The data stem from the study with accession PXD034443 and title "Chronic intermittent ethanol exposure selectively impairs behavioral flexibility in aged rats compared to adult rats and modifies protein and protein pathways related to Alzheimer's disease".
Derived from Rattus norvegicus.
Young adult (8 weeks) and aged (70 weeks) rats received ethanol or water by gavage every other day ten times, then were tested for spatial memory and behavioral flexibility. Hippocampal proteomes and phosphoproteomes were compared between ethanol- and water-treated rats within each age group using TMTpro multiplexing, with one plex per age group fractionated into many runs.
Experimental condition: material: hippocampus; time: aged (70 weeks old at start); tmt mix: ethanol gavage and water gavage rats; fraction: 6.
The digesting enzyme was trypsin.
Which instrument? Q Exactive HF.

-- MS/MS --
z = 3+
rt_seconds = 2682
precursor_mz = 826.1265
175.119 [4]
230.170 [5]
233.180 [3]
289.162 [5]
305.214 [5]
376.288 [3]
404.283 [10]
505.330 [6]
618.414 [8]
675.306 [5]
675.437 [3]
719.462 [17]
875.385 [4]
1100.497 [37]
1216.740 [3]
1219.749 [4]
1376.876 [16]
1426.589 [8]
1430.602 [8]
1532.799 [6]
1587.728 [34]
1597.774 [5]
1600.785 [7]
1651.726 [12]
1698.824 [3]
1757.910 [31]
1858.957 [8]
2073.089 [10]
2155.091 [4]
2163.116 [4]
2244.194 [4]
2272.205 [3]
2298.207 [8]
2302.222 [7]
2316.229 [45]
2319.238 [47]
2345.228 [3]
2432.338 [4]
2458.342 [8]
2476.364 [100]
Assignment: [+304.2071]-VTLTPQK[+304.2071]PQAEQEENR (very strong, 99%)
Modifications: a TMTpro tag on the N-terminus and a TMTpro tag on K7; Molecular formula: C94[13C]14H180N26[15N]4O35; Monoisotopic mass: 2475.3578 Da; Precursor mass error: -0.1 ppm; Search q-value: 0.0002; Protein match: Anaphase-promoting complex subunit 1 (Anapc1, A6HQ36); Position in protein: 899-914; Precursor neutral mass: 2475.358 Da; Order taken from the database: P5-Q6, P8-Q9, A10-E11, Q12-E14
Fragment ions: y1 = 175.119, y2 = 289.162, tag ion = 305.214, a1 = 376.288, b1 = 404.283, b2 = 505.330, b3 = 618.414, y5 = 675.306, b4 = 719.462, y7 = 875.385, y9 = 1100.497, b7 = 1376.876, y10 = 1532.799, y12 = 1757.910, y13 = 1858.957, y15 = 2073.089, precursor = 2476.364